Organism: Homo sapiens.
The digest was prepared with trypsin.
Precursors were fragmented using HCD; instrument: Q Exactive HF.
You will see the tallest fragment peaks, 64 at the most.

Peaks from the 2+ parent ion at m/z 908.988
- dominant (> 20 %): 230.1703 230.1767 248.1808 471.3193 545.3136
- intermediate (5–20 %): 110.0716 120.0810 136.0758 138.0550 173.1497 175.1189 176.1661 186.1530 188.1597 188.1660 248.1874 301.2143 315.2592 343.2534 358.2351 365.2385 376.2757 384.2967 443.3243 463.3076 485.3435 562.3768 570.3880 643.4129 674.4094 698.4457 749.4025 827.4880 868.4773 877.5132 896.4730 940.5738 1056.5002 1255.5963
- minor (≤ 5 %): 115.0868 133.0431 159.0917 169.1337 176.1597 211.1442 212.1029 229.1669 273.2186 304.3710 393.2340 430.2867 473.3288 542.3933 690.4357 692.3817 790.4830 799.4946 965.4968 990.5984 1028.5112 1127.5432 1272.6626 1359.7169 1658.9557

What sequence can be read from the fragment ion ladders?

In neutral form, the 2+ precursor at m/z 908.988 has a mass of 1815.961 Da.

y ions, from the C-terminus, starting at water plus a proton (19.018):
y1 376.2757: +357.2579 = K(+229.16)
y2 463.3076: +87.0319 = S
y3 562.3768: +99.0692 = V
y4 690.4357: +128.0589 = Q
y(n) 1272.6626: +582.2269 = a gap that this step does not resolve
Mass difference, last y ion to MH+: 544.31 = a gap that this step does not resolve

b series, N-terminal end first, starting from the mass of a proton (1.007):
b1 343.2534: +342.2461 = L/I with the terminal +229.16
b2 430.2867: +87.0333 = S
b3 545.3136: +115.0269 = D
b4 692.3817: +147.0681 = F
b5 749.4025: +57.0208 = G
b6 896.4730: +147.0705 = F
b7 1056.5002: +160.0272 = C(+57.02)
b8 1127.5432: +71.0430 = A
b9 1255.5963: +128.0531 = Q
Remaining mass between the last b ion and MH+ - H2O: 543.36 = a gap that this step does not resolve

The spectrum is assigned to (tmt)-LSDFGFC(cam)AQVSK(tmt), calculated mass 1815.960 Da. Note that the steps do not separate L from I.

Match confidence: very strong
Fragment matches: 120.0810 = immonium F | 133.0431 = immonium C(cam) | 230.1703 = cleaved tag | 315.2592 = a1 | 343.2534 = b1 | 376.2757 = y1 | 430.2867 = b2 | 463.3076 = y2 | 545.3136 = b3 | 562.3768 = y3 | 690.4357 = y4 | 692.3817 = b4 | 749.4025 = b5 | 868.4773 = a6 | 896.4730 = b6 | 1028.5112 = a7 | 1056.5002 = b7 | 1127.5432 = b8 | 1255.5963 = b9 | 1272.6626 = y9